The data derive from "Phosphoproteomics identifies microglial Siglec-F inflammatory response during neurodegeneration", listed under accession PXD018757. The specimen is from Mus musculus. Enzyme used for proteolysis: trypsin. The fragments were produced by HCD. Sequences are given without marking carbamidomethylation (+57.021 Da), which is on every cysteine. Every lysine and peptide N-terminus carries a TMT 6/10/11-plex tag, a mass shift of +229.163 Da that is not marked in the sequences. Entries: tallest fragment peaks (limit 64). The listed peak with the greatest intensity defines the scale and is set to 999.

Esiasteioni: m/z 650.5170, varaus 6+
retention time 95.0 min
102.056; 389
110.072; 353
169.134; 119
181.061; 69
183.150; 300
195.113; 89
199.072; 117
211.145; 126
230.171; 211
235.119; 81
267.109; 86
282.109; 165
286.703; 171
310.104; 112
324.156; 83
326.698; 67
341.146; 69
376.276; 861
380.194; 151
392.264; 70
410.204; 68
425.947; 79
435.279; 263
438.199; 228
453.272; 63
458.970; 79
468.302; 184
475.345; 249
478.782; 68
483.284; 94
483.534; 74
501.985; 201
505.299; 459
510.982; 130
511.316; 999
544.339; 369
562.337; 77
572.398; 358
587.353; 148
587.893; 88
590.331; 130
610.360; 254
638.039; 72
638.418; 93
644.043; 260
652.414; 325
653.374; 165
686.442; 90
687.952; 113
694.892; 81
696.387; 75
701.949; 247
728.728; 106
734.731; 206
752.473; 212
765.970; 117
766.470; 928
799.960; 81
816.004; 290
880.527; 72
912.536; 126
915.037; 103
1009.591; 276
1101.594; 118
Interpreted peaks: y1 +K (376.276) | y2 +V (475.345) | y3 +P (572.398) | y3++ (286.703) | y4 +N (686.442) | y6 +PE (912.536) | y7 +P (1009.591) | y7++ (505.299) | y10++ +LEH (694.892) | y12++ +PI (799.960) | b4++ (587.893) | b4+++ (392.264) | b5++ +E (652.414) | b5+++ (435.279) | b6++ +V (701.949) | b6+++ (468.302) | b7++ +E (766.470) | b7+++ (511.316) | b8++ +V (816.004) | b8+++ (544.339) | b9++ +E (880.527) | b9+++ (587.353) | b10-H3PO4++ (915.037) | b13-H3PO4++ (1101.594) | internal PI-CO (183.150) | internal PP (195.113) | internal PI (211.145) | internal HP (235.119) | internal EH (267.109) | internal PPE (324.156) | internal PEN (341.146) | internal LEH (380.194) | internal PPEN (438.199) | internal PILE (453.272) | internal PILEH (590.331) | Imm-E (102.056) | Imm-H (110.072) | intact tag (230.171)
Best hit: KKTEEVEVES(ph)EEDPILEHPPENPVK
Assignment confidence: near certain
Alternatives: none in contention
Elemental formula: C158[13C]16H282N35[15N]4O58P
Mass error: +2.9 ppm
Explained intensity: 74%
Bond coverage: 14 of 24
Order not shown by the fragments: K1-E4, S10-D13, P14-I15, L16-H18, P20-E21